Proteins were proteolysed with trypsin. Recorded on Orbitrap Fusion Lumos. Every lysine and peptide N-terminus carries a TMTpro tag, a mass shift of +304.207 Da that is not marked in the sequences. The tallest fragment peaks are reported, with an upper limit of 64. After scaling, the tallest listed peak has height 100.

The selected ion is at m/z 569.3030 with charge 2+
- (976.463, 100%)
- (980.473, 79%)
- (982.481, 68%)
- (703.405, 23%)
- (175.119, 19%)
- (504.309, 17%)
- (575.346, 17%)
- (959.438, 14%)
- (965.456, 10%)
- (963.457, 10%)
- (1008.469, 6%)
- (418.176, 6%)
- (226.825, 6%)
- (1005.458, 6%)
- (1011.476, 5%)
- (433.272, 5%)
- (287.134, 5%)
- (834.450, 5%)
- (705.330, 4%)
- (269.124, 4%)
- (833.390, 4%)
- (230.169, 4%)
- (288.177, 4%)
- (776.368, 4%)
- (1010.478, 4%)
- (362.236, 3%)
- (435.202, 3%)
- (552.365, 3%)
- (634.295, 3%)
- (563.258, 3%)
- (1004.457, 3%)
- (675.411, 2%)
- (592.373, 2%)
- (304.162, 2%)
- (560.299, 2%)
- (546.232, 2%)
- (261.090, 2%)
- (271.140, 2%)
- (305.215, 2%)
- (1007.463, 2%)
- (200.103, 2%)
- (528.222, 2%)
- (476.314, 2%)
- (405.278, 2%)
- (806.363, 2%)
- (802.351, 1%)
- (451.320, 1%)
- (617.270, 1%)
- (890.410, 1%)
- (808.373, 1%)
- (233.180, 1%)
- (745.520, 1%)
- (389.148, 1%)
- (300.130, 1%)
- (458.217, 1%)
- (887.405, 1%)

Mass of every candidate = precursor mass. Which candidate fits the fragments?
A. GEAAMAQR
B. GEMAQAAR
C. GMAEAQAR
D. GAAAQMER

Answer: D
Matched fragment ions of the b and y series: 3 for A, 3 for B, 3 for C and 13 for D.

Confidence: 99%
Peaks accounted for: 175.119 -> y1, 304.162 -> y2, 435.202 -> y3, 563.258 -> y4, 634.295 -> y5, 705.330 -> y6, 776.368 -> y7, 362.236 -> b1, 433.272 -> b2, 504.309 -> b3, 575.346 -> b4, 703.405 -> b5, 834.450 -> b6, 287.134 -> y2-NH3, 418.176 -> y3-NH3, 546.232 -> y4-NH3, 617.270 -> y5-NH3, 405.278 -> a2, 476.314 -> a3, 675.411 -> a5, 560.299 -> precursor-H2O++, 271.140 -> int. AAQ, 389.148 -> int. QME, 305.215 -> whole tag